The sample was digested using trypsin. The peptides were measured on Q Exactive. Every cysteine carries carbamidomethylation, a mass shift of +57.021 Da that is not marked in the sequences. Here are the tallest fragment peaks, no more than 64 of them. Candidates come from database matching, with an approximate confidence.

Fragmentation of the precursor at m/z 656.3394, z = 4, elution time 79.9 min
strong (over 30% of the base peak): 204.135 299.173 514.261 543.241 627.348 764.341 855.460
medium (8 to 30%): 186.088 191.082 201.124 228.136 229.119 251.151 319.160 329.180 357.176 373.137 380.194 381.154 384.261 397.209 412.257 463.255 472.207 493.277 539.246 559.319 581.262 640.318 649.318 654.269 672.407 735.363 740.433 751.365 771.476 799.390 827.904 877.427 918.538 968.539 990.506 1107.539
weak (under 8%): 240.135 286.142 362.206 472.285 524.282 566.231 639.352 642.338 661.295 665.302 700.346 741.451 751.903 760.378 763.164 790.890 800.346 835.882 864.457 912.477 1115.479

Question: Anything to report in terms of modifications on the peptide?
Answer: No, none.

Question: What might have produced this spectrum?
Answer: LREDILDLGQADGHVLIDGETGTGK
Reliability: 99%
Alternatives: none in contention

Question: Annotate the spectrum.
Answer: 204.135 is y2; 362.206 is y4; 463.255 is y5; 649.318 is y7; 764.341 is y8; 877.427 is y9; 990.506 is y10; 642.338 is y13++; 735.363 is y15++; 799.390 is y16++; 827.904 is y17++; 514.261 is b4; 627.348 is b5; 740.433 is b6; 855.460 is b7; 968.539 is b8; 790.890 is y16-NH3++; 864.457 is b16-H2O++; 186.088 is int. GQ; 201.124 is int. DI-CO; 229.119 is int. DI; 286.142 is int. DLG; 299.173 is int. LGQ; 381.154 is int. ADGH

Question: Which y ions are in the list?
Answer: y2, y4, y5, y7, y8, y9, y10, y13, y15, y16 and y17.

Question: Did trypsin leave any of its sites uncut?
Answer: Count: 1. Location: after R2.